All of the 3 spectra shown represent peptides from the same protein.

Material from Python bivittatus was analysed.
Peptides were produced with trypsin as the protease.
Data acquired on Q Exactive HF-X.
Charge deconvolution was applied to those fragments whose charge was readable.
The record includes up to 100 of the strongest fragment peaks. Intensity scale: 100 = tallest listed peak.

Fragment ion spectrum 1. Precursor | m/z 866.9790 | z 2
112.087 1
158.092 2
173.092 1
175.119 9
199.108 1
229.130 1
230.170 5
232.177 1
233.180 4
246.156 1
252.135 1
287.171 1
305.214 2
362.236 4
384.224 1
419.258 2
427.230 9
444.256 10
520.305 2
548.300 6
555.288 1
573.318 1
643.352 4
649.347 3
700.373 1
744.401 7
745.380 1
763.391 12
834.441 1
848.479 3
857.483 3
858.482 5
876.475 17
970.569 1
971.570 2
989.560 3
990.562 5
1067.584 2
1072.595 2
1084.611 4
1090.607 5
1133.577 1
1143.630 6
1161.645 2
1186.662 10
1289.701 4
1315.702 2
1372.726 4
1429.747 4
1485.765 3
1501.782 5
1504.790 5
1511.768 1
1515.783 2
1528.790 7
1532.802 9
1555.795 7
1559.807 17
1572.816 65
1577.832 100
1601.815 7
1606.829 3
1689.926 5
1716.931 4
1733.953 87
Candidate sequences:
1) [TMTpro]-GGETNLITAQPTAR (99%)
Peak labels: b6 = 876.475, b5 = 763.391, y4 = 444.256, y1 = 175.119, y4-NH3 = 427.230, y7 = 744.401, b9-H2O = 1143.630, b3 = 548.300, b8 = 1090.607, y6 = 643.352, b10 = 1289.701, y10 = 1084.611, b1 = 362.236, a6 = 848.479, b7 = 989.560, b4 = 649.347, y8 = 857.483, b8-H2O = 1072.595, intact tag = 305.214, b9 = 1161.645, a3 = 520.305, y10-NH3 = 1067.584, y1-NH3 = 158.092, b2 = 419.258, y2 = 246.156, y5-NH3 = 555.288, y9 = 970.569, y2-NH3 = 229.130, imm(R-NH3) = 112.087, b5-H2O = 745.380

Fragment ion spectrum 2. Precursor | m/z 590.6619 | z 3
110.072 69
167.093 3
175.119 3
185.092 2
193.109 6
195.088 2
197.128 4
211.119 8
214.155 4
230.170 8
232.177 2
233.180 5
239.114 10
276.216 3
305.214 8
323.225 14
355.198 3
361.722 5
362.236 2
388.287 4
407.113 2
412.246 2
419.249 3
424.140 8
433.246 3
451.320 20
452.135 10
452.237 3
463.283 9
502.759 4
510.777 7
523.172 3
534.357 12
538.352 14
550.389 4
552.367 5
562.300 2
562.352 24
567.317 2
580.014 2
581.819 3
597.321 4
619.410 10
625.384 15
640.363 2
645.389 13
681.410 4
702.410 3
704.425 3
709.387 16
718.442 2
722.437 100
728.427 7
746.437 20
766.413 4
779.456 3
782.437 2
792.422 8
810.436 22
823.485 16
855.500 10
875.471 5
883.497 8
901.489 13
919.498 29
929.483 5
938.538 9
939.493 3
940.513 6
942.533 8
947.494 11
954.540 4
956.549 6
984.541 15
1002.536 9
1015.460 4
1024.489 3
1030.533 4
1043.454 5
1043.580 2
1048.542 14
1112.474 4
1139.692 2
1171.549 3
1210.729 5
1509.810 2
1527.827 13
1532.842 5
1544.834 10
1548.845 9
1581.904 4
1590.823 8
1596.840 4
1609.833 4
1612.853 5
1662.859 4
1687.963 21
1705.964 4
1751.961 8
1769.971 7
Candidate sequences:
1) [TMTpro]-GTVM[Oxidation]THTPSSK[TMTpro] (99%)
Peak labels: y4 = 722.437, imm(H) = 110.072, a6 = 919.498, b3 = 562.352, b5 = 810.436, y1 = 451.320, b5-CH4SO = 746.437, y5 = 823.485, b4 = 709.387, b7-CH4SO = 984.541, y3 = 625.384, y2 = 538.352, b7 = 1048.542, b4-CH4SO = 645.389, a3 = 534.357, b6 = 947.494, int(TH) = 239.114, b2 = 463.283, b5-H2O = 792.422, int(TH-CO) = 211.119, b6-CH4SO = 883.497, y6-H2O = 942.533, intact tag = 305.214, parent = 1769.971, b6-H2O = 929.483, y4++ = 361.722, b7-H2O = 1030.533, y4-H2O = 704.425, y7-H2O = 1043.580, int(PS) = 185.092, y5++ = 412.246, b1 = 362.236, a5 = 782.437

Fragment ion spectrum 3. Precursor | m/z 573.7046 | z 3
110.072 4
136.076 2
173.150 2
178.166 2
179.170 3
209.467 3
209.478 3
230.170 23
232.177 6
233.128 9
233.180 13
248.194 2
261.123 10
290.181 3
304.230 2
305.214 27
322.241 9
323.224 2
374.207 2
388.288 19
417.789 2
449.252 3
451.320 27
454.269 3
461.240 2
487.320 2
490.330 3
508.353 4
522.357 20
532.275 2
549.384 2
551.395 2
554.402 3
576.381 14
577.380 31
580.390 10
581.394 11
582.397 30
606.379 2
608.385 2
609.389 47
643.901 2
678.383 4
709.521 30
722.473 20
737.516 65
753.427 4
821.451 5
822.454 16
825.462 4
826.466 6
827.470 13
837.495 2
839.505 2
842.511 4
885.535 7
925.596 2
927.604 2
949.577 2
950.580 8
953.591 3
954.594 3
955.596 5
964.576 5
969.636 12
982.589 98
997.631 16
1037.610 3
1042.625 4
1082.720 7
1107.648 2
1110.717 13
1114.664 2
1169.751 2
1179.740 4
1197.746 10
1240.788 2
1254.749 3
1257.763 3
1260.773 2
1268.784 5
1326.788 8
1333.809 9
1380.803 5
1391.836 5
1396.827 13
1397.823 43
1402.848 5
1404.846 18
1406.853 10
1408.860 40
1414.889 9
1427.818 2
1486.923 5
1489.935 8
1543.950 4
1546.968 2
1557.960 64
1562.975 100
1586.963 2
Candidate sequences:
1) [TMTpro]-K[TMTpro]PYLSAK[TMTpro] (99%)
Peak labels: y6 = 982.589, b1 = 737.516, y3 = 609.389, a1 = 709.521, intact tag = 305.214, y1 = 451.320, y4 = 722.473, y2 = 522.357, b3 = 997.631, b4 = 1110.717, a3 = 969.636, b5 = 1197.746, a4 = 1082.720, y5 = 885.535, y6-H2O = 964.576, b6 = 1268.784, b5-H2O = 1179.740, imm(Y) = 136.076, a6 = 1240.788, int(PYL) = 374.207, int(PYLSA) = 532.275, b2++ = 417.789, a5 = 1169.751, int(PYLS) = 461.240

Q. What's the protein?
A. Xin actin-binding repeat-containing protein 1-like (LOC103065898, A0A9F5MTW9).